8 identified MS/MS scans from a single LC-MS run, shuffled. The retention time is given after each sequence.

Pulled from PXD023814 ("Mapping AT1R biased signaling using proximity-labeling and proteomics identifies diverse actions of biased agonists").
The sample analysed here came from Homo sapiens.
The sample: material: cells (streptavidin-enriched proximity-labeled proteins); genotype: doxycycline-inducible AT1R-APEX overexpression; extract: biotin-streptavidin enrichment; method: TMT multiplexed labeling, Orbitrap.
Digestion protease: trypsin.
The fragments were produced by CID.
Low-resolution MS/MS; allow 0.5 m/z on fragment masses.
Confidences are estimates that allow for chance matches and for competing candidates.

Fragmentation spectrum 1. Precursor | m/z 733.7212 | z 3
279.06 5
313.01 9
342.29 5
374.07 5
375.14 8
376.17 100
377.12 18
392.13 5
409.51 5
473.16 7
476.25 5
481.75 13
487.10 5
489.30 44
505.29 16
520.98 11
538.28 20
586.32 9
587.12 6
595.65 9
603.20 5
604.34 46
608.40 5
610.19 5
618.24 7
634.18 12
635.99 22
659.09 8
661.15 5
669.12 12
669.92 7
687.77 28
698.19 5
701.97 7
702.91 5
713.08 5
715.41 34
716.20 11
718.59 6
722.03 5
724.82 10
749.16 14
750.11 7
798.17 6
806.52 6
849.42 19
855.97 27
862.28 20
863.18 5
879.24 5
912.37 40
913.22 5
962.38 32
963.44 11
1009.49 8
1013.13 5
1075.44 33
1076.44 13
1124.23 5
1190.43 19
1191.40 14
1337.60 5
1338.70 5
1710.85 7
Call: (tmt)-DLEDFLLDFEEDLK(tmt) (almost certain, 99%)
Annotated peaks: 376.17 (y1), 604.34 (y3), 489.30 (y2), 912.37 (b13++), 715.41 (y4-H2O), 1075.44 (b7), 962.38 (b6), 855.97 (b12++), 862.28 (y5), 538.28 (b7++), 849.42 (b5), 1190.43 (b8), 377.12 (y1 M+1), 505.29 (y6++), 1191.40 (b8 M+1), 749.16 (y10++), 1076.44 (b7 M+1), 481.75 (b6++), 669.12 (b9++), 963.44 (b6 M+1), 724.82 (b10-H2O++), 586.32 (y3-H2O), 595.65 (b8++), 1009.49 (y6), 1337.60 (b9), 1338.70 (b9 M+1), 610.19 (y8-H2O++), 863.18 (y5 M+1)
RT (min): 88.7

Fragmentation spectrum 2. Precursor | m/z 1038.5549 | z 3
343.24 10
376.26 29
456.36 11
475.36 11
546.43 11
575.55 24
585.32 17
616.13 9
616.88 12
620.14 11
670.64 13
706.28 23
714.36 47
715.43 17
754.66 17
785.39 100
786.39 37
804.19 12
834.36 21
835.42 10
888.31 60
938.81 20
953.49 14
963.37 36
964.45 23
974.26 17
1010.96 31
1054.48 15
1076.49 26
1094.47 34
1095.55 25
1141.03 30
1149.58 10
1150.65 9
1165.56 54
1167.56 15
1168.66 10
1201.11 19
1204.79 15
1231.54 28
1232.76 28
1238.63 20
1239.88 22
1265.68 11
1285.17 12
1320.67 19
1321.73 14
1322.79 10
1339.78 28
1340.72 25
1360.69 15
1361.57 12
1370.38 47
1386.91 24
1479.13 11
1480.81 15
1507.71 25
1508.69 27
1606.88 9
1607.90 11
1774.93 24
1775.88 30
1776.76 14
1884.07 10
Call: (tmt)-IIEEAPATIATPAVFEHMEQC(cam)AVK(tmt) (almost certain, 99%)
Annotated peaks: 785.39 (b5), 888.31 (y13++), 1165.56 (y19++), 714.36 (b4), 786.39 (b5 M+1), 963.37 (y6), 1094.47 (y7), 1010.96 (b17++), 1141.03 (b19++), 1775.88 (y13 M+1), 376.26 (y1), 1339.78 (b11), 1231.54 (y8), 1076.49 (y7-H2O or b18++), 1507.71 (y10 or b13), 1095.55 (y7 M+1), 1340.72 (b11 M+1), 1774.93 (y13), 706.28 (y4), 964.45 (y6 M+1), 834.36 (y5), 938.81 (y14++), 1238.63 (b10), 1201.11 (y20++), 754.66 (b13++ or y10++), 715.43 (b4 M+1), 974.26 (y15++), 585.32 (b3), 1167.56 (b9), 1204.79 (b20++), 1054.48 (b8), 1360.69 (y9), 953.49 (b7), 804.19 (b14++ or y11++), 1361.57 (y9 M+1), 546.43 (y3), 475.36 (y2), 456.36 (b2), 835.42 (y5 M+1), 343.24 (b1), 1168.66 (b9 M+1), 1149.58 (b9-H2O), 1606.88 (b14 or y11)
RT (min): 48.4

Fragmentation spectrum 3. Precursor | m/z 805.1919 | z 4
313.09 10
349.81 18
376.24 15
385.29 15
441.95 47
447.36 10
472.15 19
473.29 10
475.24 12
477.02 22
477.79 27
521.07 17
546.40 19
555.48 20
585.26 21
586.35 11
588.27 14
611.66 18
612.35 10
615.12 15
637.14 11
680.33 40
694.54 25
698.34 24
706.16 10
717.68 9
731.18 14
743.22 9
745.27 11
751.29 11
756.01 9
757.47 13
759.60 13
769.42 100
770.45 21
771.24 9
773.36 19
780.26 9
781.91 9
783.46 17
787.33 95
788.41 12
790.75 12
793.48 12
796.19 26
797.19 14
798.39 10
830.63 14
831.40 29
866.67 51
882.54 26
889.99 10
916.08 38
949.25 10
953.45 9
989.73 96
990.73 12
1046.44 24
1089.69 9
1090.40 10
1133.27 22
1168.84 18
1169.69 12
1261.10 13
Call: (tmt)-NQLLAIASSLFVAFQLRAQHFQENSR (almost certain, 99%)
Annotated peaks: 769.42 (b5), 989.73 (y16++), 866.67 (y14++), 441.95 (b6++), 680.33 (b4-H2O), 916.08 (y15++), 882.54 (b6), 1046.44 (y17++), 698.34 (b4), 1133.27 (y19++), 770.45 (b5 M+1), 585.26 (b3), 472.15 (b2), 1168.84 (y20++), 376.24 (y3), 757.47 (y12++), 1261.10 (y22++), 586.35 (b3 M+1), 1089.69 (y18++), 953.45 (b7), 780.26 (y6)
RT (min): 94.3

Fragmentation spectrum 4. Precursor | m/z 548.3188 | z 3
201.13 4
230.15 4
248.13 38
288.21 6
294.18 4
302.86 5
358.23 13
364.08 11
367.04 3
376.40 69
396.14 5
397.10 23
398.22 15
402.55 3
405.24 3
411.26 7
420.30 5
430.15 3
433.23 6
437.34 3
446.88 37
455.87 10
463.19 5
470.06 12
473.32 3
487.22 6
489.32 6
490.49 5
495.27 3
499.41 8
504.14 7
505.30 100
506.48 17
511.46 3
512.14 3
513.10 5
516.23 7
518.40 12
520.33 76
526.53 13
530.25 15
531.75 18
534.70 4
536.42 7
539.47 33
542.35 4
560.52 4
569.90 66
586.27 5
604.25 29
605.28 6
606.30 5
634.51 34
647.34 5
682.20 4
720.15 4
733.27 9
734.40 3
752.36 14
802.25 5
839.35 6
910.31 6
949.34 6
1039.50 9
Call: (tmt)-QPPSISAEVEK(tmt) (almost certain, 99%)
Annotated peaks: 505.30 (y2), 520.33 (b8++), 376.40 (y1 or b5++), 569.90 (b9++), 634.51 (b10++), 604.25 (y3), 506.48 (y2 M+1), 752.36 (b5), 358.23 (b1), 455.87 (b7++), 1039.50 (b8), 733.27 (y4), 605.28 (y3 M+1), 839.35 (b6), 487.22 (y2-H2O), 420.30 (b6++)
RT (min): 9.5

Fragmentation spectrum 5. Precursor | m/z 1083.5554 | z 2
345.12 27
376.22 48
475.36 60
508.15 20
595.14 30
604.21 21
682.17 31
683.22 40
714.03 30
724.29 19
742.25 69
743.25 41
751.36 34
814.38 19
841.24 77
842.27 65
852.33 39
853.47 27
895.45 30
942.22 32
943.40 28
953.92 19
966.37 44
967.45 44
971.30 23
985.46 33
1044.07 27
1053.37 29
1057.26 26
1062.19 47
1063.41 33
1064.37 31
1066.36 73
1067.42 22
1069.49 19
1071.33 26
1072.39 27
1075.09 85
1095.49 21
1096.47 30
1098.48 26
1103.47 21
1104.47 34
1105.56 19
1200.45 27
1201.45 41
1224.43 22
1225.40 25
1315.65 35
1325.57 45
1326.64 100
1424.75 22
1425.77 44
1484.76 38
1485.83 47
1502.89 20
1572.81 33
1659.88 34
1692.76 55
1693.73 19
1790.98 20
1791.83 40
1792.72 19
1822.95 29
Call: (tmt)-DYSFVTEENTFEVK(tmt) (almost certain, 99%)
Annotated peaks: 841.24 (b5), 742.25 (b4), 475.36 (y2), 376.22 (y1), 1325.57 (y9), 966.37 (y6), 743.25 (b4 M+1), 852.33 (y5), 751.36 (y4), 942.22 (b6), 595.14 (b3), 1053.37 (b7-H2O), 345.12 (b1), 853.47 (y5 M+1), 1200.45 (b8), 1071.33 (b7), 1224.43 (y8), 1424.75 (y10), 604.21 (y3), 1095.49 (y7), 508.15 (b2), 1790.98 (b13), 724.29 (b4-H2O)
RT (min): 27.2

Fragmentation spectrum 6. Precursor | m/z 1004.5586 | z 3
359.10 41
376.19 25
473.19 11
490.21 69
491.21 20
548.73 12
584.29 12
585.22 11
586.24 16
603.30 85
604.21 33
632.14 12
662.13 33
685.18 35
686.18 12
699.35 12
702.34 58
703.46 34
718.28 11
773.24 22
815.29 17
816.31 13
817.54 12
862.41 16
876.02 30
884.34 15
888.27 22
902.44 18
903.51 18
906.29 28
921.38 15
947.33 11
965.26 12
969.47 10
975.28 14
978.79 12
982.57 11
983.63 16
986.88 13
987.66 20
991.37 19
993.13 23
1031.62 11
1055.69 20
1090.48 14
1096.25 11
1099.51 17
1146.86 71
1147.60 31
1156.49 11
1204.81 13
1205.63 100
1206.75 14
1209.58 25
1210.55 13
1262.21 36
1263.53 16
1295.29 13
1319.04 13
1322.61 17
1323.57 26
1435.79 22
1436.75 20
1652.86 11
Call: (tmt)-EPQTPTNVIILSEAEEESLVLNK(tmt) (almost certain, 99%)
Annotated peaks: 603.30 (y3), 490.21 (y2), 702.34 (y4), 359.10 (b1), 685.18 (b4), 703.46 (y4 M+1), 604.21 (y3 M+1), 376.19 (y1), 1209.58 (b9), 1435.79 (b11), 1436.75 (b11 M+1), 491.21 (y2 M+1), 1055.69 (b17++), 902.44 (y6 or y14++), 1099.51 (b18++), 1322.61 (b10), 586.24 (y3-NH3), 862.41 (b14++), 1210.55 (b9 M+1), 686.18 (b4 M+1), 584.29 (b3), 473.19 (y2-NH3), 1031.62 (y7), 718.28 (b11++), 969.47 (a7)
RT (min): 54.1

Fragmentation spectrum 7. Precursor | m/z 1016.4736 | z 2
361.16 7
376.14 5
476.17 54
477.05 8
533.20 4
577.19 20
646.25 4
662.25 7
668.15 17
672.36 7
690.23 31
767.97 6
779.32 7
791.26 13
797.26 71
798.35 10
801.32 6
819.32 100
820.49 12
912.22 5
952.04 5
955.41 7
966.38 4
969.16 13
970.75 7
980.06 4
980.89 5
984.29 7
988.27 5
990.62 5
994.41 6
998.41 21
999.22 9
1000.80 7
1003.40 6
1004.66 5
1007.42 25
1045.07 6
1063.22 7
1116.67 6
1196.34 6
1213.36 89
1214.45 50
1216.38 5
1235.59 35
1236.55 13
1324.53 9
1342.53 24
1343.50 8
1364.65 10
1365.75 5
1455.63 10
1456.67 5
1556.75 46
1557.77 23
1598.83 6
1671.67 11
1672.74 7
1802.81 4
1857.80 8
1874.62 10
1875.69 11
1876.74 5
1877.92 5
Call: (tmt)-MDTLEPFGDEFSGMAR (almost certain, 99%)
Annotated peaks: 819.32 (b5), 1213.36 (y11), 797.26 (y7), 476.17 (b2), 1214.45 (y11 M+1), 1556.75 (y14), 1235.59 (b9), 690.23 (b4), 1007.42 (parent-H2O++), 1342.53 (y12), 1557.77 (y14 M+1), 577.19 (b3), 668.15 (y6), 969.16 (y9), 791.26 (a5), 1236.55 (b9 M+1), 820.49 (b5 M+1), 1671.67 (y15), 798.35 (y7 M+1), 1455.63 (y13), 1364.65 (b10), 1324.53 (y12-H2O), 1857.80 (b15), 477.05 (b2 M+1), 1343.50 (y12 M+1), 672.36 (b4-H2O), 361.16 (b1), 779.32 (y7-H2O), 1672.74 (y15 M+1), 662.25 (a4), 801.32 (b5-H2O), 1598.83 (b12), 1196.34 (y11-NH3), 1456.67 (y13 M+1), 1365.75 (b10 M+1), 912.22 (y8)
RT (min): 37.3

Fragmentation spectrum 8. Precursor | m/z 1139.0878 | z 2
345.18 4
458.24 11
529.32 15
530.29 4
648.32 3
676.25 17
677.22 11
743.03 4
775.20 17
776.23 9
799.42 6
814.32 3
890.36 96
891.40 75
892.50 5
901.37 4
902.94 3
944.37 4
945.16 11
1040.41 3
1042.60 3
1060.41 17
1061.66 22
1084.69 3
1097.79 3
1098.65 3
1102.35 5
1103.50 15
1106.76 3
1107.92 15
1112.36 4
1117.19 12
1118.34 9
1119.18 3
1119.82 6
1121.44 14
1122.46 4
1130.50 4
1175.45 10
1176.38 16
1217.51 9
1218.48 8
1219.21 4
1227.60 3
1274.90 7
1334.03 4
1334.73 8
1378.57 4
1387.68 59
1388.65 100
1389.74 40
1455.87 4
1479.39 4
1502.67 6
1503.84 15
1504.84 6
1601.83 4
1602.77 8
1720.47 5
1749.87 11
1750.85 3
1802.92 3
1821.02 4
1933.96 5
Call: (tmt)-DLAFVDPDDC(cam)TPLLTVTR (almost certain, 99%)
Annotated peaks: 890.36 (b6), 1387.68 (y12), 775.20 (b5), 1060.41 (y9), 676.25 (b4), 529.32 (b3), 458.24 (b2), 1175.45 (y10), 1217.51 (b9), 776.23 (b5 M+1), 1218.48 (b9 M+1), 1502.67 (y13), 799.42 (y7), 1102.35 (b8), 530.29 (b3 M+1), 1601.83 (y14), 345.18 (b1), 648.32 (a4), 1042.60 (y9-H2O)
RT (min): 45.4